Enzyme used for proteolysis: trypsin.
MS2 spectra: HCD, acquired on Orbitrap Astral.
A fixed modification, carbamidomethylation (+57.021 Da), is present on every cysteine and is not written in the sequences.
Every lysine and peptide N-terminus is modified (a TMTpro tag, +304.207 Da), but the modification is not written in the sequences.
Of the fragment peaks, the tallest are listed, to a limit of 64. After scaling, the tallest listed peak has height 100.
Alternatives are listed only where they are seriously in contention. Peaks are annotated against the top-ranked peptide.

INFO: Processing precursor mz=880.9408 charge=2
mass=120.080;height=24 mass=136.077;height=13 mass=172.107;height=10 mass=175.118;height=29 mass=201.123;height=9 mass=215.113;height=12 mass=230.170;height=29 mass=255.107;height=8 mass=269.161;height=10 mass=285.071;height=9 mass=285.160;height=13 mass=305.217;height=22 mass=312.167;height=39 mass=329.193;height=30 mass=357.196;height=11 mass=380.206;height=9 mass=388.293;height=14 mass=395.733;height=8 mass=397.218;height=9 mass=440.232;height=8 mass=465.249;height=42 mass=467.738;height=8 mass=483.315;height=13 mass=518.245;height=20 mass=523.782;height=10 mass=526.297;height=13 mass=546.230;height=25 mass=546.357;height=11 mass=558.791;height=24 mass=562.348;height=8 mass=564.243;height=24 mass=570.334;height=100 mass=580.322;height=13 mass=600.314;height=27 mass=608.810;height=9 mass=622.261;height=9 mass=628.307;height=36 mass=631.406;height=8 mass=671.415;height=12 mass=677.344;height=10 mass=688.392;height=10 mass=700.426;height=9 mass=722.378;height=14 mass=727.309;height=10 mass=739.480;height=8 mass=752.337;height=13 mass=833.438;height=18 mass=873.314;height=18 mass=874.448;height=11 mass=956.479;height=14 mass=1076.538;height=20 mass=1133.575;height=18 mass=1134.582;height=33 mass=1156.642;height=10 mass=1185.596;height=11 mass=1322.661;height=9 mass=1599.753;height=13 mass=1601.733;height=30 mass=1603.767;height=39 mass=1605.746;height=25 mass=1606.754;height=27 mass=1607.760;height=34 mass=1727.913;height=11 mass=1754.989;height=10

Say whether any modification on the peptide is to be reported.
None.

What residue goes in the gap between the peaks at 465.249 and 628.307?
The residue mass of tyrosine (Y) is 163.063, which matches the gap of 163.058.

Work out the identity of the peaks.
y1 175.118, y3 329.193, y5 570.334, y10 1133.575, b1 465.249, b2 628.307, y2-NH3 215.113, y3-NH3 312.167, a2 600.314, int. PGFFD 564.243, Imm-F 120.080, Imm-Y 136.077

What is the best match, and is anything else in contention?
CYPGFFDLQPGR
Probability: 0.99

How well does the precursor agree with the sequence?
The theoretical value, m/z 880.9411, yields a relative error of -0.4 ppm.